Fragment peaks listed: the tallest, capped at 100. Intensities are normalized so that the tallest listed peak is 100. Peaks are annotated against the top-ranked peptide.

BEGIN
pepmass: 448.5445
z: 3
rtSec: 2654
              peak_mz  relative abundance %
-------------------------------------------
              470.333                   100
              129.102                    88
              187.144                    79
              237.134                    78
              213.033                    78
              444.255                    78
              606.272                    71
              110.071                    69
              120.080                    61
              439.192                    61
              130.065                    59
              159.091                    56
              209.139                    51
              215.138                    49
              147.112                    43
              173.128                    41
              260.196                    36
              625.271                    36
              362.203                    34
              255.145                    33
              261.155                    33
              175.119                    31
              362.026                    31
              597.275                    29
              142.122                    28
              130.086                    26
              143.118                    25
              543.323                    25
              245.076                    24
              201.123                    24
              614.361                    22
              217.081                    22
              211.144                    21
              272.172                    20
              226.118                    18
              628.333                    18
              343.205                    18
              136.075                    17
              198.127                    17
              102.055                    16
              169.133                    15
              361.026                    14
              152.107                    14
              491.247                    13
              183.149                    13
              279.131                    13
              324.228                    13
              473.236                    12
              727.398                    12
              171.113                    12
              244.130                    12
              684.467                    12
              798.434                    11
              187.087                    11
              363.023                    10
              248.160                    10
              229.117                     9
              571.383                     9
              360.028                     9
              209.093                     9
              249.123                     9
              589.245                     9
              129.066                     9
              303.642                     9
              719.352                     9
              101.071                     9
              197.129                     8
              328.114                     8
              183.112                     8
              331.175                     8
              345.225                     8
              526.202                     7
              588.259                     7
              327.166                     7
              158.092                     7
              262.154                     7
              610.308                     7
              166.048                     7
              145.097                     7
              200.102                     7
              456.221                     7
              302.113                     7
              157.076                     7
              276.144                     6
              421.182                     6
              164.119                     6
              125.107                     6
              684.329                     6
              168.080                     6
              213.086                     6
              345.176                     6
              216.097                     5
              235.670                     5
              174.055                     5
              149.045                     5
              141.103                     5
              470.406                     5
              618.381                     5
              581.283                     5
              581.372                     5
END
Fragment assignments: y1 (147.112), y2 (261.155), y3 (362.203), y4 (491.247), y5 (606.272), y5 2+ (303.642), y6 (719.352), b2 (237.134), b4 (439.192), b5 (625.271), y1-H2O (129.102), y1-NH3 (130.086), y2-NH3 (244.130), y3-NH3 (345.176), y4-H2O (473.236), y5-H2O (588.259), y5-NH3 (589.245), b4-H2O (421.182), a2 (209.139), a5 (597.275), Imm-E (102.055), Imm-H (110.071), Imm-W (159.091)
Proposed peptide: HVSDWLDETNK - 99%
Modified residues: none; Elemental formula: C58H86N16O21; Precursor error: -2.7 ppm; Bond coverage: 8 of 10; Source protein: Spermatid perinuclear RNA-binding protein (STRBP, Q96SI9); Taxon: Homo sapiens
Another precursor seems to contribute: KAELEGVAVTAPR/3 at m/z 447.59, with y1 (175.119), y2 (272.172), y3 (343.205), y4 (444.255), y5 (543.323), y6 (614.361), b6 (628.333), b7 (727.398), b8 (798.434)

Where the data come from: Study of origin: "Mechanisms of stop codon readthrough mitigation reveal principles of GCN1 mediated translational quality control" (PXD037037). The study's record names Caenorhabditis elegans and Homo sapiens. Protein cleavage by trypsin. Spectra were recorded on Q Exactive HF using HCD fragmentation.